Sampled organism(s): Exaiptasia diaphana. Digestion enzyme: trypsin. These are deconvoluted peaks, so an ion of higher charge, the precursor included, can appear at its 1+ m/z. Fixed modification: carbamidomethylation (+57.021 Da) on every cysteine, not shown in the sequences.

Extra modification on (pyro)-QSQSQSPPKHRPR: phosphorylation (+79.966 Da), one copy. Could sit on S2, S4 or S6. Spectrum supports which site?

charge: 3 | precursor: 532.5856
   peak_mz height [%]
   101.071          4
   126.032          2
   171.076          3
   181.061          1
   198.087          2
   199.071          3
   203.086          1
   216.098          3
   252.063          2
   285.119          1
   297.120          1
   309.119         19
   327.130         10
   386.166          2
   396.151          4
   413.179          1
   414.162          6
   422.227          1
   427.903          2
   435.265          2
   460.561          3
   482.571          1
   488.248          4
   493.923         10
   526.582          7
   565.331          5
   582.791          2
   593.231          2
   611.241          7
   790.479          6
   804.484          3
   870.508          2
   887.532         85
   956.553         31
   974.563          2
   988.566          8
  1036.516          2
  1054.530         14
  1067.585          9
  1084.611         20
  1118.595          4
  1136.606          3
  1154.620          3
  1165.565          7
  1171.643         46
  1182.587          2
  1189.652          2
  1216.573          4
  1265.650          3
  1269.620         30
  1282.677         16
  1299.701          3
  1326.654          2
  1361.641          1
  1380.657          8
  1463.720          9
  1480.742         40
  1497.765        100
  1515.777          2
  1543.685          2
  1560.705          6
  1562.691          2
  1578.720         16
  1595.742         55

S6 is the site: (pyro)-QSQSQS(ph)PPKHRPR. Modification at S6 explains b4 at 414.162, y8 at 1054.530 and y9 at 1182.587; modification at S4 does not. ion(s): b3 at 327.130, y8 at 1054.530 and y10 at 1269.620 | fits: S6 | does not fit: S2.

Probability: 0.99
Fragment annotation: 101.071: Imm-Q, 171.076: a2, 181.061: b2-H2O, 198.087: internal-SQ-H2O, 199.071: b2, 216.098: internal-SQ, 309.119: b3-H2O, 327.130: b3, 386.166: a4, 396.151: b4-H2O, 414.162: b4, 526.582: parent-H2O+++, 565.331: y4, 582.791: y9-H2O++, 611.241: b6-H3PO4, 790.479: y6, 870.508: y7-NH3, 887.532: y7, 956.553: y8-H3PO4, 1036.516: y8-H2O, 1054.530: y8, 1084.611: y9-H3PO4, 1165.565: y9-NH3, 1171.643: y10-H3PO4, 1182.587: y9, 1269.620: y10, 1299.701: y11-H3PO4, 1380.657: y11-NH3, 1595.742: parent